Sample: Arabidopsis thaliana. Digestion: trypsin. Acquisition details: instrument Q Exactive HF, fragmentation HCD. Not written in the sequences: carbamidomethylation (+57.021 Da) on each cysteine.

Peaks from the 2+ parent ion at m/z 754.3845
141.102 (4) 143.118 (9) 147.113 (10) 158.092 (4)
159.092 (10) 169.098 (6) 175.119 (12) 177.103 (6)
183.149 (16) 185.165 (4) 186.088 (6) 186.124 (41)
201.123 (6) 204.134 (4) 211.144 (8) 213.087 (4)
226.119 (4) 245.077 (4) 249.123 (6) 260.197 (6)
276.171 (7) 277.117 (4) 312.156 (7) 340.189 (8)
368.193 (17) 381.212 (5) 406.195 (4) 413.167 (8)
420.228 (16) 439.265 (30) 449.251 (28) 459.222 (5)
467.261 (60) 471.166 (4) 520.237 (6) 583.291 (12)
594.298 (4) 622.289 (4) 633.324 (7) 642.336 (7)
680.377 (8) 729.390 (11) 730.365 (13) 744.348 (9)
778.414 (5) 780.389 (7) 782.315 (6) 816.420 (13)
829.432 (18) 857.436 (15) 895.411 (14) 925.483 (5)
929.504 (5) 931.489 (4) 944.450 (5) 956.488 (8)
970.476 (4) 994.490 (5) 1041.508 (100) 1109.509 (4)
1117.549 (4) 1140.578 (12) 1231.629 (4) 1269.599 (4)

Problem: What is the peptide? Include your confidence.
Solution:
1. (pyro)-QAGKVPDVFYCLK: very strong, 99%

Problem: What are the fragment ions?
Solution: 147.113 y1, 260.197 y2, 420.228 y3, 583.291 y4, 730.365 y5, 829.432 y6, 944.450 y7, 1041.508 y8, 1140.578 y9, 368.193 b4, 467.261 b5, 778.414 b8, 925.483 b9, 449.251 b5-H2O, 439.265 a5, 186.124 GK internal, 213.087 PD internal, 312.156 VPD internal, 459.222 PDVF internal, 471.166 FYC internal, 622.289 PDVFY internal, 782.315 PDVFYC internal